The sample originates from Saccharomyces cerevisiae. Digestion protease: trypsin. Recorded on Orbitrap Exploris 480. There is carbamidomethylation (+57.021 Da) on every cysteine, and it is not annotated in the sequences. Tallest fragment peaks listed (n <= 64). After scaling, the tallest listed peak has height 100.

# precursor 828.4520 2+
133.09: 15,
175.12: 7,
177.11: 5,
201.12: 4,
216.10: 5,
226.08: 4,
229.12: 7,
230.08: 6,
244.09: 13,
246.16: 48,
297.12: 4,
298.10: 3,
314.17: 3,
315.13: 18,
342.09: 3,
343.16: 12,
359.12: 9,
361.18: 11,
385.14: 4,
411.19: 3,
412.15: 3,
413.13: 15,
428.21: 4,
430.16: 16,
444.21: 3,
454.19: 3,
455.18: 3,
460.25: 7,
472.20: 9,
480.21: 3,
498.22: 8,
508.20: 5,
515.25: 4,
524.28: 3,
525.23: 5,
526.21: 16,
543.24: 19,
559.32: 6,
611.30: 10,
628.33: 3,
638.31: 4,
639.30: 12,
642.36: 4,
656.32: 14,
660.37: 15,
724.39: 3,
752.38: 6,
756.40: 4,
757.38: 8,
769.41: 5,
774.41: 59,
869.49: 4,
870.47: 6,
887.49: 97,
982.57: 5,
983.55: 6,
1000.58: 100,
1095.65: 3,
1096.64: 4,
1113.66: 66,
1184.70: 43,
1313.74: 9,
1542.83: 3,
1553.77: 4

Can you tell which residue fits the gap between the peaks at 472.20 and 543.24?
The two peaks differ by 71.04; this matches alanine (A), residue mass 71.04.

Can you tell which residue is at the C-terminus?
R (arginine).

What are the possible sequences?
LDNEALLLNTVVDAR, probability 99%

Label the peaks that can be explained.
175.12 → y1
246.16 → y2
361.18 → y3
460.25 → y4
559.32 → y5
660.37 → y6
774.41 → y7
887.49 → y8
1000.58 → y9
1113.66 → y10
1184.70 → y11
1313.74 → y12
229.12 → b2
343.16 → b3
472.20 → b4
543.24 → b5
656.32 → b6
769.41 → b7
642.36 → y6-H2O
756.40 → y7-H2O
757.38 → y7-NH3
869.49 → y8-H2O
870.47 → y8-NH3
982.57 → y9-H2O
983.55 → y9-NH3
1095.65 → y10-H2O
1096.64 → y10-NH3
454.19 → b4-H2O
455.18 → b4-NH3
525.23 → b5-H2O
526.21 → b5-NH3
638.31 → b6-H2O
639.30 → b6-NH3
752.38 → b7-NH3
201.12 → a2
444.21 → a4
515.25 → a5
628.33 → a6
216.10 → internal-NT
226.08 → internal-NE-H2O
230.08 → internal-DN
244.09 → internal-NE
297.12 → internal-NEA-H2O
314.17 → internal-EAL
315.13 → internal-NEA
359.12 → internal-DNE
428.21 → internal-NEAL
430.16 → internal-DNEA

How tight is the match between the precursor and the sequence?
Compared with the calculated m/z (828.4518), the error amounts to +0.3 ppm.